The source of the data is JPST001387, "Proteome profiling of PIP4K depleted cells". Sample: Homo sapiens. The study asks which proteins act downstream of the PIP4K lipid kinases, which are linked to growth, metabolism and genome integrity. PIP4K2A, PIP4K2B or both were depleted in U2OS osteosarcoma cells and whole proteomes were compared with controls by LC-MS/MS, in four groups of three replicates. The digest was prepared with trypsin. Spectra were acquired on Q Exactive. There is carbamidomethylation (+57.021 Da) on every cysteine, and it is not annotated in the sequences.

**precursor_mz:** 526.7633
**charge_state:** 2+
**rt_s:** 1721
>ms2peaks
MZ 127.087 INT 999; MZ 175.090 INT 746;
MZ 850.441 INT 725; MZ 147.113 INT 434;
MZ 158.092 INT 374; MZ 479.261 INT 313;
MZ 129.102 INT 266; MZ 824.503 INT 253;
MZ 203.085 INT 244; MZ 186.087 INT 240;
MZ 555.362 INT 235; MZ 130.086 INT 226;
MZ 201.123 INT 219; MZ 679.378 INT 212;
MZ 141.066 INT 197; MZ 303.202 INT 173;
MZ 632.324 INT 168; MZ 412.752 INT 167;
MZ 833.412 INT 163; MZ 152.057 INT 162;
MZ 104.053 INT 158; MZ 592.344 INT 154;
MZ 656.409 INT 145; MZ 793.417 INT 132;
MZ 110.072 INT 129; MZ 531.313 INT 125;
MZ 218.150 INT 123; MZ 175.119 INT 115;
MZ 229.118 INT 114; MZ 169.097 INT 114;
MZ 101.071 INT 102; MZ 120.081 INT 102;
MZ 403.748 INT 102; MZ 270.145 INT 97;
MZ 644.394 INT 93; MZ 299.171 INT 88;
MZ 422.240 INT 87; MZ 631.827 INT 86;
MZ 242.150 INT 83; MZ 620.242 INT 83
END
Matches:
* AMGNSLGGFAK, 99%
Precursor mass error: -0.0 ppm
Bond coverage: 8 of 10
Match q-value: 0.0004
Protein: Beta-galactosidase (lacZ, P00722)
Protein's organism: Escherichia coli
Observed mass: 1051.512 Da
Peptide ends: one end was not made by the enzyme
Order not shown by the fragments: A1-M2, G8-F9
Ion assignments: imm(M) = 104.053, imm(F) = 120.081, y(1)-18 = 129.102, y(1)-17 = 130.086, y(1) = 147.113, a(2) = 175.090, y(2)-17 = 201.123, b(2) = 203.085, y(2) = 218.150, y(4) = 422.240, y(5) = 479.261, y(6) = 592.344, y(7) = 679.378, y(8) = 793.417, y(9)-17 = 833.412, y(9) = 850.441